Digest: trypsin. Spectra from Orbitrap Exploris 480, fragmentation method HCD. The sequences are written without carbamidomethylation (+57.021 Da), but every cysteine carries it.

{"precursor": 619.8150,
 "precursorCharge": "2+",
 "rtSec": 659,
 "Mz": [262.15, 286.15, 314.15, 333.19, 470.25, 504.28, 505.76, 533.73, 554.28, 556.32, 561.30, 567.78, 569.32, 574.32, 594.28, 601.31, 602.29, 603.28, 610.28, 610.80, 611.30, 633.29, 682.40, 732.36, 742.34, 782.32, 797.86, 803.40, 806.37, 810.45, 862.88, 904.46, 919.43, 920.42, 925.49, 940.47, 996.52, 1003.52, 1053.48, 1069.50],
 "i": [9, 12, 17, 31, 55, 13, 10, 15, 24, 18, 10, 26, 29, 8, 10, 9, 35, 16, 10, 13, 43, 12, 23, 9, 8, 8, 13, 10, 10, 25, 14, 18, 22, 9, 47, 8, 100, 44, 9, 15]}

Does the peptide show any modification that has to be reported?
No modification to report.

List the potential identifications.
NQADQLVHGTR
Estimated confidence: near certain, 99%

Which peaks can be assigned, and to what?
996.52	y9+
470.25	y4+
925.49	y8+
611.30	parent-NH3++
333.19	y3+
569.32	y5+
810.45	y7+
554.28	y10-NH3++
682.40	y6+
314.15	b3+
286.15	a3+